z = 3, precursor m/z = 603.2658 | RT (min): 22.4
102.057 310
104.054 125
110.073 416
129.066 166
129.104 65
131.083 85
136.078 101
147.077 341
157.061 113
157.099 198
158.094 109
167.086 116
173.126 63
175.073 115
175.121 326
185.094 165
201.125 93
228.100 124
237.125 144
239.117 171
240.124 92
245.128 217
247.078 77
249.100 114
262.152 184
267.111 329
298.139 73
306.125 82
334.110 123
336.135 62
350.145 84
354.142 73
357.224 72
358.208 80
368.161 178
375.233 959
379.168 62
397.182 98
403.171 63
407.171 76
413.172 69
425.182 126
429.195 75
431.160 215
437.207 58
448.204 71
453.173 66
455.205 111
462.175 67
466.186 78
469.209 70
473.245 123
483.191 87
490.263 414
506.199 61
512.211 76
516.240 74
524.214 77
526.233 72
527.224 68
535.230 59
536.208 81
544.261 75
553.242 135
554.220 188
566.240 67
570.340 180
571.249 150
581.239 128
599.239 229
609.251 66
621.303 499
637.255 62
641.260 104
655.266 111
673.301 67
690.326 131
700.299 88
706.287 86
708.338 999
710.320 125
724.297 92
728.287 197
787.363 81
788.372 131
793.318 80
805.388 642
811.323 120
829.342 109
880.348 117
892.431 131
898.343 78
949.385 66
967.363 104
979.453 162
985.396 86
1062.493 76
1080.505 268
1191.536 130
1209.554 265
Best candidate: SSADTHETSSPSMDISR
Chance of being right: 99%
Theoretical neutral mass: 1806.7690 Da
Protein match: Threonine synthase (thrC, P23669)
Position in protein: 306-322
Protein's organism: Corynebacterium glutamicum
Residues the ladder does not order: A3-T5
Peaks accounted for:
ion	m/z
imm(M)	104.054
imm(H)	110.073
a2	147.077
b2-H2O	157.061
SP-CO internal	157.099
y1-NH3	158.094
b2	175.073
y1	175.121
SP internal	185.094
IS internal	201.125
b3-H2O	228.100
y4-NH3++	237.125
TH internal	239.117
y2-NH3	245.128
MD internal	247.078
HE-H2O internal	249.100
y2	262.152
HE internal	267.111
SMD internal	334.110
THE-H2O internal	350.145
DTH internal	354.142
y3-H2O	357.224
y3-NH3	358.208
THE internal	368.161
y3	375.233
ADTH internal	425.182
PSMD internal	431.160
b5	462.175
THET internal	469.209
y4	490.263
a6	571.249
b6-H2O	581.239
b6	599.239
y5	621.303
y6-H2O	690.326
y6	708.338
b7	728.287
y7-H2O	787.363
y7-NH3	788.372
y7	805.388
b8-H2O	811.323
b8	829.342
y8	892.431
b9-H2O	898.343
y9	979.453
b10-H2O	985.396
y10-H2O	1062.493
y10	1080.505
y11-H2O	1191.536
y11	1209.554

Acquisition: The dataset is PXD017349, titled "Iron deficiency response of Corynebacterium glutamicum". Taxon: Corynebacterium glutamicum ATCC 13032. Experimental condition: strain: ATCC 13032; genotype: wild type; material: cells; medium: glucose minimal medium; time: late exponential phase; treatment: regular iron; dose: 36 µM iron. Protease: trypsin. The experiment used TripleTOF 6600 as its mass spectrometer.